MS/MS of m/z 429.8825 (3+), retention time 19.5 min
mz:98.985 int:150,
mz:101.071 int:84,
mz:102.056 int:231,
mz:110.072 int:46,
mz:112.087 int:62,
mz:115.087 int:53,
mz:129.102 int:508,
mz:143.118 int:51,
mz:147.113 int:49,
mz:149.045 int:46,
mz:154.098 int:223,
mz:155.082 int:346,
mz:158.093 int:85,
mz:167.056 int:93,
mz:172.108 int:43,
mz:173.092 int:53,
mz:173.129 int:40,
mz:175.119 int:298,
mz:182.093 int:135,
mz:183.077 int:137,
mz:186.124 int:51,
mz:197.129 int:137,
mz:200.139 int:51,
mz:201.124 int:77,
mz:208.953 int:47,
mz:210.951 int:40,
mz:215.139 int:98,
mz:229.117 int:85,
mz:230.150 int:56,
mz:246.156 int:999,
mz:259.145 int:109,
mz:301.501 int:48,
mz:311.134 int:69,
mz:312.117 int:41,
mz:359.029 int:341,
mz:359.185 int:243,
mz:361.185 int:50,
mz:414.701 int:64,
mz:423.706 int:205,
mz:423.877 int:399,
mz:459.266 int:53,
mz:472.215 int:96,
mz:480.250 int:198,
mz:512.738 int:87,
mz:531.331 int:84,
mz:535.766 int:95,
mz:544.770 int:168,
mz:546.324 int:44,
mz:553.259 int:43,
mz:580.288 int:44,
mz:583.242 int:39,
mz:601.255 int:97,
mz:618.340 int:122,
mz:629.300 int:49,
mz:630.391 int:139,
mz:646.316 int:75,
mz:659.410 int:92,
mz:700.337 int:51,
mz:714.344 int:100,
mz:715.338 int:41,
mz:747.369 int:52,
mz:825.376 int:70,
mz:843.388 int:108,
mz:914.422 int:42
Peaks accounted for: 175.119 = y1, 246.156 = y2, 361.185 = y3, 259.145 = y4^2, 359.185 = y6^2, 423.706 = y7^2, 480.250 = y8^2, 544.770 = y9^2, 580.288 = y10^2, 158.093 = y1-NH3, 629.300 = y5-NH3, 700.337 = y6-NH3, 414.701 = y7-H2O^2, 535.766 = y9-H2O^2, 182.093 = b2-H2O, 183.077 = b2-NH3, 311.134 = b3-H2O, 312.117 = b3-NH3, 553.259 = b5-H2O, 512.738 = b9-H2O^2, 101.071 = a1, 172.108 = a2, 423.877 = precursor-H2O^3, 472.215 = int AERD, 102.056 = imm(E), 112.087 = imm(R-NH3)
Peptide candidates:
1) QAELEAERDAR - 99%
Elemental formula: C51H86N18O21
Share of listed intensity explained: 51%
Bonds covered: 9 of 10
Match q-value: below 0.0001
Protein match: Phenylalanine--tRNA ligase alpha subunit (pheS, A0ABY6I2P5)
Order not fixed by the main ion series: A6-E7

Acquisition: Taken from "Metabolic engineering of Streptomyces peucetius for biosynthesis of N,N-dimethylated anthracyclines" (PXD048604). The sample material stems from Streptomyces peucetius subsp. caesius. Proteins were digested with trypsin. The fragmentation method was HCD, and the measurements were made on Q Exactive HF.